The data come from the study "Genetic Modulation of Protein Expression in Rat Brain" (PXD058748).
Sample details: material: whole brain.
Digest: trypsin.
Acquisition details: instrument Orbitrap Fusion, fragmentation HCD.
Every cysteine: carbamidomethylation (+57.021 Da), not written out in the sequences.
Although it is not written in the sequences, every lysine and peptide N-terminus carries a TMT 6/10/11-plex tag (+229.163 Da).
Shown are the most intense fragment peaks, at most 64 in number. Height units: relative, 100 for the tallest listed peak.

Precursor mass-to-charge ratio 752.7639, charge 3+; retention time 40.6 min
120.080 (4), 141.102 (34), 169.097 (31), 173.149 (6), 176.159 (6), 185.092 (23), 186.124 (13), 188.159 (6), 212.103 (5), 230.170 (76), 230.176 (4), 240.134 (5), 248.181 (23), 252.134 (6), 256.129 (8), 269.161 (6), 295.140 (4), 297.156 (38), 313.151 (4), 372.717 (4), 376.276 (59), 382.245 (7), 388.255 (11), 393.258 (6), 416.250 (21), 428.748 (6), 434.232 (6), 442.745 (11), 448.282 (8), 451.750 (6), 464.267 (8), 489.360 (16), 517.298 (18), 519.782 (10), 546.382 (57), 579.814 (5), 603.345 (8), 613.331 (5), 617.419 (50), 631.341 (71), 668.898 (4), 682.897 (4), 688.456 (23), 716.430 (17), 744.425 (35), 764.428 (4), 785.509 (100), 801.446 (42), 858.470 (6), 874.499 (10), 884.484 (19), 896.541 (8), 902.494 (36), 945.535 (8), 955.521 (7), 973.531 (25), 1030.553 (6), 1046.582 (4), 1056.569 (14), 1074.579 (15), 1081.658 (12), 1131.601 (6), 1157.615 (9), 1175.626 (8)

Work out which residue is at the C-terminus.
K, lysine.

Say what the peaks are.
376.276 = y(1) | 489.360 = y(2) | 546.382 = y(3) | 617.419 = y(4) | 688.456 = y(5) | 785.509 = y(6) | 393.258 = y(6)^2 | 1081.658 = y(9) | 416.250 = b(1) | 517.298 = b(2) | 631.341 = b(3) | 744.425 = b(4) | 801.446 = b(5) | 902.494 = b(6) | 973.531 = b(7) | 1074.579 = b(8) | 1175.626 = b(9) | 896.541 = y(7)-NH3 | 668.898 = y(12)-H2O^2 | 613.331 = b(3)-H2O | 884.484 = b(6)-H2O | 955.521 = b(7)-H2O | 1056.569 = b(8)-H2O | 1157.615 = b(9)-H2O | 388.255 = a(1) | 603.345 = a(3) | 716.430 = a(4) | 874.499 = a(6) | 945.535 = a(7) | 1046.582 = a(8) | 141.102 = int. PA-CO | 169.097 = int. PA | 240.134 = int. PAA | 297.156 = int. PAQ | 230.170 = tag ion

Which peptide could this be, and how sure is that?
WTNLGTATTPAQPAAGLK
Confidence: almost certain

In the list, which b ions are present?
b1, b2, b3, b4, b5, b6, b7, b8 and b9.